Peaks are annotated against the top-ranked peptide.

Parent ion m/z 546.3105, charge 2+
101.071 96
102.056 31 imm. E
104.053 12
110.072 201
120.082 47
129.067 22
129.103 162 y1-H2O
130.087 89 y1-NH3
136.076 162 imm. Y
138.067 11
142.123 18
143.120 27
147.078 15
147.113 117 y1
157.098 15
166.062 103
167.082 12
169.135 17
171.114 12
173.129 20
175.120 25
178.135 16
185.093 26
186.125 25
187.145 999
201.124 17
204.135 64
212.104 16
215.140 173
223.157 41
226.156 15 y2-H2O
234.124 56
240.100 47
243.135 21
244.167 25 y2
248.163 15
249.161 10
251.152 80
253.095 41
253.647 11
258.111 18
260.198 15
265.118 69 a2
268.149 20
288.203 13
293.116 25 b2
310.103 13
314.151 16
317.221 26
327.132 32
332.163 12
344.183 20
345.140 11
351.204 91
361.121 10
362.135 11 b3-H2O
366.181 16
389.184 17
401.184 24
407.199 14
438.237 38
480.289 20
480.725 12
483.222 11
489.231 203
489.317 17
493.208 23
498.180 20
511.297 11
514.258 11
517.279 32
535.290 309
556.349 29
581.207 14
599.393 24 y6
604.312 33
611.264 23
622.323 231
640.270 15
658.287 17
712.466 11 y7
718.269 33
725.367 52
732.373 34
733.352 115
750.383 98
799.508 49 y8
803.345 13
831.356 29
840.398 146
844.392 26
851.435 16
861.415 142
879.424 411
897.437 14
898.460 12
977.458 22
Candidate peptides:
  YESLGGKLPK | 90%
Molecular formula: C50H82N12O15 | Monoisotopic mass: 1090.6023 Da | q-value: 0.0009
Likely co-fragmented peptide: IHDMNYGLK [z=2] - b2 at 251.152, y2 at 260.198, y3 at 317.221, b3 at 366.181, b5 at 611.264, y6 at 725.367, b7 at 831.356, y7 at 840.398, y8 at 977.458

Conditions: Taxonomy: Saccharomyces cerevisiae. Conditions of this sample: material: mitochondria; genotype: fmp40 deletion; method: Orbitrap Exploris 480, DDA positive mode. Enzyme used for proteolysis: trypsin. Peptide fragmentation: HCD.